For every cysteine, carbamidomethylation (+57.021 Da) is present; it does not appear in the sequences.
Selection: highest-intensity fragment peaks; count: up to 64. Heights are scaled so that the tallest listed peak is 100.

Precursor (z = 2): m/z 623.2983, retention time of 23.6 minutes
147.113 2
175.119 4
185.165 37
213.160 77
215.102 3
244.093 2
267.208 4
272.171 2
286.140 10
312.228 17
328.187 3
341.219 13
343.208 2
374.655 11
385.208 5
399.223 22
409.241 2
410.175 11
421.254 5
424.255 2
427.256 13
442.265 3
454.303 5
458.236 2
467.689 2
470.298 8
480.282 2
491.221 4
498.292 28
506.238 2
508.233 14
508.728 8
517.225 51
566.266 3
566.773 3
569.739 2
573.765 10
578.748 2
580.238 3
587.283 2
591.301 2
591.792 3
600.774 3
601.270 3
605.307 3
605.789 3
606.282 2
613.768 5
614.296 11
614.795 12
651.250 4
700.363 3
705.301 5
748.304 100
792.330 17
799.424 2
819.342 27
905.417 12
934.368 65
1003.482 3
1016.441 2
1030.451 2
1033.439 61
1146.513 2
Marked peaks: y1 = 175.119, y4 = 491.221, y5 = 651.250, y6 = 748.304, y6++ = 374.655, y7 = 819.342, y7++ = 410.175, y8 = 934.368, y8++ = 467.689, y9 = 1033.439, y9++ = 517.225, y10 = 1146.513, y10++ = 573.765, b2 = 213.160, b3 = 312.228, b4 = 427.256, b5 = 498.292, b4-H2O = 409.241, b5-H2O = 480.282, a2 = 185.165, a5 = 470.298, precursor-H2O++ = 614.296, internal-VD = 215.102, internal-VDA = 286.140, internal-LVD = 328.187, internal-LVDA = 399.223, precursor-H2O++ isotope = 614.795
Call: VLVDAPCSNDR (99%)
Modifications: only the fixed ones
Monoisotopic mass: 1244.5819 Da
Intensity explained: 80%
Backbone bonds with an ion: 8 of 10
Measured neutral mass: 1244.582 Da
Residues the ladder does not order: S8-D10

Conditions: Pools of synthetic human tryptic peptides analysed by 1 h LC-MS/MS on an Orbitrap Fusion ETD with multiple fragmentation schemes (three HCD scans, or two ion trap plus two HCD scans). The fragmentation method was HCD. Origin: chemical peptide synthesis.